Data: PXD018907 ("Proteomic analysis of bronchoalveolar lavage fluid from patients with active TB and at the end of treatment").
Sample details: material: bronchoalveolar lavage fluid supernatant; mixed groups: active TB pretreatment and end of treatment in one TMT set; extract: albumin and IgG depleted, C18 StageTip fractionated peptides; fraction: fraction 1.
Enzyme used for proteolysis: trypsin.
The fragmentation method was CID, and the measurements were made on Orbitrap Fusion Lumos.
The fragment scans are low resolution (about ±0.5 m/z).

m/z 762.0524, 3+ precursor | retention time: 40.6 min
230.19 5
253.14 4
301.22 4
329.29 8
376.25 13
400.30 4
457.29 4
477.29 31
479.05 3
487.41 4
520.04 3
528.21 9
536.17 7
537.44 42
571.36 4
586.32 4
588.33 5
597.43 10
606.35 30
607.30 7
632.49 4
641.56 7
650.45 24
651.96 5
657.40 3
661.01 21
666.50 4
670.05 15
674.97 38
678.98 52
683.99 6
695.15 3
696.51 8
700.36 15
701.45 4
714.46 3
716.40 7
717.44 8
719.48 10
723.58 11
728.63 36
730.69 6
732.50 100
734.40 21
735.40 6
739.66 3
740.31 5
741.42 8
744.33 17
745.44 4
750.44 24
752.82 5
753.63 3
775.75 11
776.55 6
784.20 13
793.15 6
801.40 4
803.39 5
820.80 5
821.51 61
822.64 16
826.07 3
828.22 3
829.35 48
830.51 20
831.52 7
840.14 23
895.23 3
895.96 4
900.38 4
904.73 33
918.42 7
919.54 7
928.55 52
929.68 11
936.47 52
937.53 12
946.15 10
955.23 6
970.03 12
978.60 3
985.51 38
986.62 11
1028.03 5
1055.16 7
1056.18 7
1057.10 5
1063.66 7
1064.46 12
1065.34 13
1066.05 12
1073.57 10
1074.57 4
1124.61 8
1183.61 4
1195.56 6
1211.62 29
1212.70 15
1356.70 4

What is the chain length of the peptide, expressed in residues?
Its length is 16 residues.

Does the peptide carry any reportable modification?
Yes, it has a TMT 6/10/11-plex tag on the N-terminus and a TMT 6/10/11-plex tag on K16.

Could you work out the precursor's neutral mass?
That works out to 2283.135 Da: (m/z − 1.00728) × 3.

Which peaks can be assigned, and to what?
mz,ion
376.25,y1 +K[TMT6plex]
477.29,y2 +T
606.35,y3 +E
734.40,y4 +Q
821.51,y5 +S
936.47,y6 +D
1073.57,y7 +H
537.44,y7^2+
650.45,y9^2+ +PE
1356.70,y10 +G
678.98,y10^2+
728.63,y11^2+ +V
978.60,y15^2+
329.29,b1 +[TMT6plex]-V
457.29,b2 +Q
571.36,b3 +N
700.36,b4 +E
829.35,b5 +E
928.55,b6 +V
985.51,b7 +G
1211.62,b9 +PE
674.97,b10^2+ +H
732.50,b11^2+ +D
775.75,b12^2+ +S
840.14,b13^2+ +Q
904.73,b14^2+ +E
588.33,y3-H2O
716.40,y4-H2O
803.39,y5-H2O
918.42,y6-H2O
670.05,y10-H2O^2+
719.48,y11-H2O^2+
597.43,b9-H2O^2+
723.58,b11-H2O^2+
946.15,b15-H2O^2+
301.22,a1
801.40,a5
607.30,y3 iso1
701.45,b4 iso1
735.40,y4 iso1
822.64,y5 iso1
830.51,b5 iso1
929.68,b6 iso1
937.53,y6 iso1
986.62,b7 iso1
1074.57,y7 iso1
1212.70,b9 iso1

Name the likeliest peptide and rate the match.
[TMT6plex]-VQNEEVGPEHDSQETK[TMT6plex]
Reliability: firm

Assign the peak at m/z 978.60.
The signal at m/z 978.60 corresponds to y15^2+, namely the last 15 residues (QNEEVGPEHDSQETK), charge 2+.

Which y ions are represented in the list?
y1, y2, y3, y4, y5, y6, y7, y9, y10, y11 and y15.